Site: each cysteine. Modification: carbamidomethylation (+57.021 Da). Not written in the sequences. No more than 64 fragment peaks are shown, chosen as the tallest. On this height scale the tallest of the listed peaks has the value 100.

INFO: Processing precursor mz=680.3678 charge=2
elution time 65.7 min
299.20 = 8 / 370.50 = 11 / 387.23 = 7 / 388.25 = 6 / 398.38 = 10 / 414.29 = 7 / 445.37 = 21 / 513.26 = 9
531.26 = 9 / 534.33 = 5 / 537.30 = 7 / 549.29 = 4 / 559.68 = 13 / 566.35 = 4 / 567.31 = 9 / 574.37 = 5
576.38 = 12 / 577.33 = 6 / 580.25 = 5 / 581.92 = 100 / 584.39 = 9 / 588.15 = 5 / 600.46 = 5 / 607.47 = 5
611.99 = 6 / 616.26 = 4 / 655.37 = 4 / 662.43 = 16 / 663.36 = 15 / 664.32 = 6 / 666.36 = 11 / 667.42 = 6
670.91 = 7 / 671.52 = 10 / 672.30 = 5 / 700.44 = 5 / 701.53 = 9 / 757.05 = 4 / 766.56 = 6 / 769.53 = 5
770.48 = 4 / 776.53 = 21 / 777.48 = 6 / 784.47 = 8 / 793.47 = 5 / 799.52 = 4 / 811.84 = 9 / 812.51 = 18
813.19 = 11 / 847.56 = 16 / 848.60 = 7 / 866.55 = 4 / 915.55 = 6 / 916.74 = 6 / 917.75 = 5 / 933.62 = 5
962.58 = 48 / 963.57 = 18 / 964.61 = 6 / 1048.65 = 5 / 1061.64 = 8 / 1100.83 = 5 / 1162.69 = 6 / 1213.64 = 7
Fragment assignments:
299.20 b3
398.38 b4
445.37 y4
513.26 b5
531.26 y10^2
566.35 b6-18
567.31 b6-17
576.38 y5
577.33 y5 iso1
584.39 b6
666.36 b7-17
667.42 b7-17 iso1
671.52 precursor-18^2
766.56 b8-18
776.53 y7
777.48 y7 iso1
784.47 b8
847.56 y8
848.60 y8 iso1
915.55 b9
962.58 y9
963.57 y9 iso1
1061.64 y10
1213.64 b12
Top hit: LANVDAVTMGQLK
How sure: 0.99
Explained intensity: 43% | Cleavages seen: 7 of 12 | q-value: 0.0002 | Protein's organism: Myxococcus xanthus | Residues whose order the peaks leave open: L1-N3, V7-T8, G10-L12

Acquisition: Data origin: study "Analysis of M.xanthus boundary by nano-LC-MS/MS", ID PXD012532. Biological source: Myxococcus xanthus DK 1622. The sample: strain: DK1622; material: colony cells from interaction zone; medium: CTT agar (1.5%); pairing: wild type with wild type (non-boundary); genotype: wild type. The protein sample was treated with trypsin for digestion. Run on LTQ Orbitrap Velos, fragmented with CID. Fragment m/z values are accurate only to about 0.5.